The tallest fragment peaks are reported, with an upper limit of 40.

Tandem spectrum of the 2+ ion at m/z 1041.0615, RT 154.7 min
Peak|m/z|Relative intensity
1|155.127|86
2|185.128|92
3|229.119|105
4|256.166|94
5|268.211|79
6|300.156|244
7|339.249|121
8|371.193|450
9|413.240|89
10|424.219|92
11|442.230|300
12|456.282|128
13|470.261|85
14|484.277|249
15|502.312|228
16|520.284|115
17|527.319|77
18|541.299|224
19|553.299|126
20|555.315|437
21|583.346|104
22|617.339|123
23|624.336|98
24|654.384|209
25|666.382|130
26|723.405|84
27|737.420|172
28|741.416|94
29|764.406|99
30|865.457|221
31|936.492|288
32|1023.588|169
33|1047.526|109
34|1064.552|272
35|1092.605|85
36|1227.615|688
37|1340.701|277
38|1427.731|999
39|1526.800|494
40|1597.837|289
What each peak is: 155.127 y1 +K(+8) | 268.211 y2 +I | 339.249 y3 +A | 502.312 y4 +Y | 617.339 y5 +D | 764.406 y6 +F | 865.457 y7 +T | 936.492 y8 +A | 1064.552 y9 +Q | 1227.615 y10 +Y | 1340.701 y11 +L | 1427.731 y12 +S | 1526.800 y13 +V | 1597.837 y14 +A | 256.166 b3 +AAL | 371.193 b4 +D | 484.277 b5 +L | 555.315 b6 +A | 654.384 b7 +V | 741.416 b8 +S | 1047.526 y9-17 | 723.405 b8-18 | 456.282 a5 | 527.319 a6 | 185.128 AL internal | 229.119 LD internal | 300.156 ALD internal | 413.240 ALDL internal
Sequence: AALDLAVSLYQATFDYAIK(+8)
Estimated confidence: almost certain
Chemical formula: C91[13C]6H149N19[15N]2O29
Calculated mass: 2080.0972 Da
Precursor mass error: +5.4 ppm
Share of listed intensity explained: 80%
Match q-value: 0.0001
Precursor neutral mass: 2080.108 Da
Order not shown by the fragments: A1-L3

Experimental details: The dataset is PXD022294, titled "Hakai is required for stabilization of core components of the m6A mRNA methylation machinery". Sample origin: Drosophila melanogaster. Sample conditions: strain: S2R+; material: cells; silac mix: Hakai knockdown (heavy) vs lacZ control knockdown (light), forward. Protein digestion was performed with trypsin. Fragmentation: HCD; instrument: Q Exactive Plus.